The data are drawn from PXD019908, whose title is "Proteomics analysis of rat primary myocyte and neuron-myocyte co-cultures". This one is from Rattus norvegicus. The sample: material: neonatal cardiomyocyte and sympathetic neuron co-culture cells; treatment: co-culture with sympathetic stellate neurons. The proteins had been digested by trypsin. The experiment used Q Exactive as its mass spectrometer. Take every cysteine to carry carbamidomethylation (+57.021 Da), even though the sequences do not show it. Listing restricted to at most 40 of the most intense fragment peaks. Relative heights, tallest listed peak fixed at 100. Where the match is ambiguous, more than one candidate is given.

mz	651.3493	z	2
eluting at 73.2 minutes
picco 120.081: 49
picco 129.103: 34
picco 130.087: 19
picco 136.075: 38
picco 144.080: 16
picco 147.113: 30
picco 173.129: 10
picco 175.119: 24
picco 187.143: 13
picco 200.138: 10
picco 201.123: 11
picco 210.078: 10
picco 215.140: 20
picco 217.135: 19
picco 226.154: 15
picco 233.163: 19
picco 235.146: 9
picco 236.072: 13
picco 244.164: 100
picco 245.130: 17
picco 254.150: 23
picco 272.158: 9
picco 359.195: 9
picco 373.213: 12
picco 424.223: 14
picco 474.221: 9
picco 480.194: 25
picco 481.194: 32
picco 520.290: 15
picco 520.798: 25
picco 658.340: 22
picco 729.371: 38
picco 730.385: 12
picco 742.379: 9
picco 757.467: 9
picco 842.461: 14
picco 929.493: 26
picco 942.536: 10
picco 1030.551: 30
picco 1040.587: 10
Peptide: GTITSIAALDDPK
Confidence in the match: 0.99
Chemical formula: C56H96N14O21
Precursor mass error: -2.6 ppm
Explained intensity: 54%
Protein's organism: Rattus norvegicus
Observed mass: 1300.684 Da
Residues the ladder does not order: G1-I3, A8-L9
Marked peaks:
  129.103 y1-18
  130.087 y1-17
  147.113 y1
  173.129 SI-28 internal
  187.143 TI-28 internal
  201.123 SI internal
  215.140 TI internal
  226.154 y2-18
  244.164 y2
  254.150 b3-18
  272.158 b3
  359.195 y3
  373.213 b4
  474.221 y4
  658.340 y6
  729.371 y7
  842.461 y8
  929.493 y9
  1030.551 y10